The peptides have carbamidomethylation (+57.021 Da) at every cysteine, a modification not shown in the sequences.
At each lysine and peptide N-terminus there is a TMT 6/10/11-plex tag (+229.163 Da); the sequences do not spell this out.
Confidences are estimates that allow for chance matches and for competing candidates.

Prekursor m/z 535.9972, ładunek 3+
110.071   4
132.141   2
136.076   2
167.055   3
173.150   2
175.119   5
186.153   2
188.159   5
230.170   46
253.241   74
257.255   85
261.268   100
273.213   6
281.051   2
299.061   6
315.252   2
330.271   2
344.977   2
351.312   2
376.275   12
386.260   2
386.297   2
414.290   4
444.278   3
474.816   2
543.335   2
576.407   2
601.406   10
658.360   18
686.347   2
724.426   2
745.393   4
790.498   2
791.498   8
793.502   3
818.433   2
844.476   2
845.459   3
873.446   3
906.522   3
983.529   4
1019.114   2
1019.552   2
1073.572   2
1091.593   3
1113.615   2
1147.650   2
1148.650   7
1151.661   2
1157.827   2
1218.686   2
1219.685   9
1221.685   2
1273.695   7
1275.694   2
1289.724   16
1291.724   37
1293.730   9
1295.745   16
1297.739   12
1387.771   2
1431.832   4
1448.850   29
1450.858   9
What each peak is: 376.275: y1; 474.816: y4++; 414.290: b2; 543.335: b3; 658.360: b4; 745.393: b5; 873.446: b6; 273.213: a1; 386.297: a2; 845.459: a6; 230.170: whole tag
Candidate: ALEDSQKK (good)
Elemental formula: C62[13C]12H127N14[15N]3O21
Mass error: -0.5 ppm
Share of listed intensity explained: 16%
From protein: Myosin heavy chain (MGAL_10B062845, A0A8B6EPW8)
Position in protein: 707-714
Protein's organism: Mytilus galloprovincialis
Measured neutral mass: 1604.970 Da
Order not fixed by the main ion series: A1-L2

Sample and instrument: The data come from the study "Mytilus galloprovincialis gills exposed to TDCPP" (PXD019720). The biological source of the sample is Mytilus galloprovincialis. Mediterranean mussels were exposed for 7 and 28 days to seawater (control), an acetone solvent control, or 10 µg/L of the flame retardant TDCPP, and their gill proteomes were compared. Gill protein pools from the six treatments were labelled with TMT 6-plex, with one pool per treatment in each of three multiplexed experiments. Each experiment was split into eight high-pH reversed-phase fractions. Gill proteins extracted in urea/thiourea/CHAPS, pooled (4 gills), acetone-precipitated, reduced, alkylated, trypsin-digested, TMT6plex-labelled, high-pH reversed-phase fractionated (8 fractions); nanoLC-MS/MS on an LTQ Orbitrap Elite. Conditions of this sample: run type: fraction series; material: gills; mixed conditions: control, solvent control (acetone) and TDCPP 10 µg/L at 7 and 28 days; extract: high pH reversed-phase peptide fraction; fraction: fraction 4. Enzyme: trypsin. Instrument used: LTQ Orbitrap Elite.